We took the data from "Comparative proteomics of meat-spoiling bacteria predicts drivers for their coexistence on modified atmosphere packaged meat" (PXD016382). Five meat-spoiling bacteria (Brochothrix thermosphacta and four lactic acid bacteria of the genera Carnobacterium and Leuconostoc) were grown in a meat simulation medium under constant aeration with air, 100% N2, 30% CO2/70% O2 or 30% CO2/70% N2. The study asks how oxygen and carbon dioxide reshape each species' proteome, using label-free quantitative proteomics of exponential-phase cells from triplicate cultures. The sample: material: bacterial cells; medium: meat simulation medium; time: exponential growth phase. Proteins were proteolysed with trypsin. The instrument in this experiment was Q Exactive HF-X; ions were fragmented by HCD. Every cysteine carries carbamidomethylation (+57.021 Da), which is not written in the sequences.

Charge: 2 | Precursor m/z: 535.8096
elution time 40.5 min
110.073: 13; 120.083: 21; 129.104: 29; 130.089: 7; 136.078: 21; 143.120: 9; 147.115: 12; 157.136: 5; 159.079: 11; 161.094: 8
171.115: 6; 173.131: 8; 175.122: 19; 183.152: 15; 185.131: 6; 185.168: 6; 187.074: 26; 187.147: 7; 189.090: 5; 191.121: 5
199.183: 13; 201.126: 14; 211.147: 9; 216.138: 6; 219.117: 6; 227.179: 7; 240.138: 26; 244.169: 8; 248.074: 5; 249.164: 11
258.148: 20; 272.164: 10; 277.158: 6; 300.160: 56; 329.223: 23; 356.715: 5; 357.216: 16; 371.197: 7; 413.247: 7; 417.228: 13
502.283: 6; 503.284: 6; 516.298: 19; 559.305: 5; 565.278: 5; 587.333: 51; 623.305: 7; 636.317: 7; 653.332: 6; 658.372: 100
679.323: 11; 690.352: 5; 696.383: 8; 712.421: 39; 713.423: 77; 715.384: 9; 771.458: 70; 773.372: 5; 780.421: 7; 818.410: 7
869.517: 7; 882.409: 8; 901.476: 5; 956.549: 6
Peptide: DAIIAAVNQR 99%
Formula: C45H79N15O15; Calculated mass: 1069.5880 Da; Precursor mass error: +15.5 ppm; Share of listed intensity explained: 39%; Backbone bonds with an ion: 7 of 9; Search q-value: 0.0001; Measured neutral mass: 1069.605 Da; Order not shown by the fragments: D1-A2, N8-Q9
Assigned peaks: y1 (175.122); y3 (417.228); y4 (516.298); y5 (587.333); y6 (658.372); y7 (771.458); b2 (187.074); b3 (300.160); b4 (413.247); a2 (159.079); a3 (272.164)
Likely also present: ISGVPIVNNR, charge 2, m/z 534.82; its peaks: b2 (201.126); b3 (258.148); b4 (357.216); y4 (502.283); y6 (712.421)